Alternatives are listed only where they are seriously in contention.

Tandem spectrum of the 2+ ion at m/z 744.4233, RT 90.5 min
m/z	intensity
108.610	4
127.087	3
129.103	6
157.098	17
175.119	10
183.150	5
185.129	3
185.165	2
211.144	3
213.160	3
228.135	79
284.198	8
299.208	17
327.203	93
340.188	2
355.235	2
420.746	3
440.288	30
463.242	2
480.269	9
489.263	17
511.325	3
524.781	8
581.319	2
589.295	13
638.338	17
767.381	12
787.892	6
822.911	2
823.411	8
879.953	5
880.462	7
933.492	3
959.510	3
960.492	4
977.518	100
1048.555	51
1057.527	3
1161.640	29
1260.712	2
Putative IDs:
1) (+43.01)-LAVIAPIEGTPAHR | highly likely, 90%
Modified residues: carbamylation on the N-terminus; Calculated monoisotopic mass: 1486.8256 Da; Precursor error: +4.3 ppm; Backbone bonds with an ion: 11 of 13; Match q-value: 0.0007; Order not fixed by the main ion series: P11-H13
Assigned peaks: a1 129.103, b1 157.098, y1 175.119, internal PI-CO 183.150, internal IA 185.129, internal VI-CO 185.165, internal PI 211.144, internal VI 213.160, b2 228.135, internal AVI 284.198, a3 299.208, b3 327.203, internal PIE 340.188, internal AVIA 355.235, b4 440.288, y4-NH3 463.242, y4 480.269, y9++ 489.263, b5 511.325, y10++ 524.781, y5 581.319, y6 638.338, y7 767.381, y8 880.462, y9-H2O 959.510, y9-NH3 960.492, y9 977.518, y10 1048.555, y11 1161.640, y12 1260.712

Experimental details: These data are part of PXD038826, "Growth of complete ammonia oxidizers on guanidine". Species sampled: Candidatus Nitrospira inopinata. The digesting enzyme was trypsin. The mass spectrometer used was Q Exactive HF, with HCD as the fragmentation method.